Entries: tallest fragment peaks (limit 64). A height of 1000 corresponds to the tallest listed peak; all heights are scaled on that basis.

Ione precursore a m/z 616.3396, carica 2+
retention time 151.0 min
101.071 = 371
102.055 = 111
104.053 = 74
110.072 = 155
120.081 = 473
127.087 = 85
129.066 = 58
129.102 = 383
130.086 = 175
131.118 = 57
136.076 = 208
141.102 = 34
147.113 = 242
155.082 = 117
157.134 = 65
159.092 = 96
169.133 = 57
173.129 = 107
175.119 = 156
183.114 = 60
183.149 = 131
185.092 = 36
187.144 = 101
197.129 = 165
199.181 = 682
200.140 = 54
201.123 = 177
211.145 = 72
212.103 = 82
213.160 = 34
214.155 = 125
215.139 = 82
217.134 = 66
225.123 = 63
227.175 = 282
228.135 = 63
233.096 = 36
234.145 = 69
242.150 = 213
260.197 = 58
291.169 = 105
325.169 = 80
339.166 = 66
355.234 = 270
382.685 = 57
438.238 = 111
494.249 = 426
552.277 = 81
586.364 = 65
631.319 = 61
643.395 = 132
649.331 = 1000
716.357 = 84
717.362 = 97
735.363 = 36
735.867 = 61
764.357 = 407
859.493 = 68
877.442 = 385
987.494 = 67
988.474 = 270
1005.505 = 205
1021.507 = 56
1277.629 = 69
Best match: LLQIDPNFGSK, probability 0.99
Modifications: none
Chemical formula: C56H90N14O17
Precursor error: +3.1 ppm
Peak identities: 649.33 [y6], 199.18 [a2], 120.08 [F immonium], 494.25 [y9-H2O 2+], 764.36 [y7], 877.44 [y8], 129.10 [y1-H2O], 101.07 [Q immonium], 227.18 [b2], 355.23 [b3], 988.47 [y9-NH3], 147.11 [y1], 242.15 [int(LQ)], 1005.51 [y9], 130.09 [y1-NH3], 214.16 [int(LQ-CO)], 438.24 [y4], 291.17 [y3], 212.10 [int(PN)], 552.28 [y5], 325.17 [y6 2+], 234.15 [y2], 987.49 [y9-H2O], 631.32 [y6-H2O], 382.69 [y7 2+]

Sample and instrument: Species: Homo sapiens. Conditions of this sample: material: cell line; strain: OVISE. Fragmentation: HCD.